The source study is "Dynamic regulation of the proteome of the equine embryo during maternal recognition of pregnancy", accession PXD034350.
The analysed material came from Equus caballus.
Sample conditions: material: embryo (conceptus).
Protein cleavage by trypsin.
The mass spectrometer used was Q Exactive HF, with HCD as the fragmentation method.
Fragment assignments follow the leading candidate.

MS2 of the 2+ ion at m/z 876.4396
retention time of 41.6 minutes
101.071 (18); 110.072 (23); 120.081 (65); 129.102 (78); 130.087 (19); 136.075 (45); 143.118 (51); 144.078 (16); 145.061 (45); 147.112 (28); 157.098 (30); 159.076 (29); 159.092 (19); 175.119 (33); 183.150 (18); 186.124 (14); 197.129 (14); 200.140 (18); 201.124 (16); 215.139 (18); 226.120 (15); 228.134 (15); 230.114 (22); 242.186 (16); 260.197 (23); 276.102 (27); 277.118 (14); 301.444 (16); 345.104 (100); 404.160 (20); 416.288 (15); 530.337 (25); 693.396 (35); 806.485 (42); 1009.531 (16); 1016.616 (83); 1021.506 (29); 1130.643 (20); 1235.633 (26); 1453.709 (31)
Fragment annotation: 147.112 -> y1 +K, 1021.506 -> y9, 1235.633 -> y11 +TI, 145.061 -> b1 +(carb)-T, 276.102 -> b2 +M, 404.160 -> b3 +Q, 129.102 -> y1-18, 130.087 -> y1-17, 101.071 -> immonium Q
Interpretation: (carb)-TMQLTISDLESTLEK [0.40]; or anything else [0.60]